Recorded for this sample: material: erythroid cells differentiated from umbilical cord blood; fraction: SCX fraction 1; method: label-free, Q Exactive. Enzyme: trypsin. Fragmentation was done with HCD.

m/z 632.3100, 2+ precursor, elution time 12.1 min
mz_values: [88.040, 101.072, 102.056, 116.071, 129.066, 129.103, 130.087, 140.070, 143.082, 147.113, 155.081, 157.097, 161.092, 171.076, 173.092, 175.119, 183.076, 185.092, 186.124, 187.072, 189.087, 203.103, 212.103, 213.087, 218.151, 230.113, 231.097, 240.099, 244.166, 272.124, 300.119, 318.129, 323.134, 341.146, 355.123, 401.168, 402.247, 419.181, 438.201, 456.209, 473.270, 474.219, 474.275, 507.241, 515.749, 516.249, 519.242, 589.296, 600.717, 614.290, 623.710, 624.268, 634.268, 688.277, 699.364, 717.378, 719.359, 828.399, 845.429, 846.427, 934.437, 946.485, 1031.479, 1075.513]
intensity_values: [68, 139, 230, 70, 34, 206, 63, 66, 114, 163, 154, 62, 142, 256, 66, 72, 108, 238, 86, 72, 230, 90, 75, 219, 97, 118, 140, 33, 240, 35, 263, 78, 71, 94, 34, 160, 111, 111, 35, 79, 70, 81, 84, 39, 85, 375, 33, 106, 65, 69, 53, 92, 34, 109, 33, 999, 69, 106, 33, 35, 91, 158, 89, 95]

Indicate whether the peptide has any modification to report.
No modification to report.

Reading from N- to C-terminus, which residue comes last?
Lysine, K.

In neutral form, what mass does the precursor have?
Applying (m/z − 1.00728) × 2 yields 1262.605 Da.

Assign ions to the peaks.
147.113: y1 +K
244.166: y2 +P
717.378: y7
845.429: y8 +Q
946.485: y9 +T
189.087: b2 +ST
318.129: b3 +E
419.181: b4 +T
129.103: y1-H2O
130.087: y1-NH3
699.364: y7-H2O
171.076: b2-H2O
300.119: b3-H2O
401.168: b4-H2O
161.092: a2
157.097: internal-PS-CO
185.092: internal-PS
203.103: internal-TT
212.103: internal-TQ-H2O
213.087: internal-TE-H2O
230.113: internal-TQ
231.097: internal-TE
272.124: internal-PSS
456.209: internal-ETQP
474.219: internal-PSSTT
101.072: imm Q
102.056: imm E
846.427: y8 isotope

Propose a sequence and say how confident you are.
STETQPSSTTPK, near certain, 99%

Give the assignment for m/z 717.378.
The signal at m/z 717.378 is annotated y7: the last 7 residues (PSSTTPK), charge 1+.

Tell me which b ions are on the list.
b2, b3 and b4.

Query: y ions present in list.
y1, y2, y7, y8 and y9.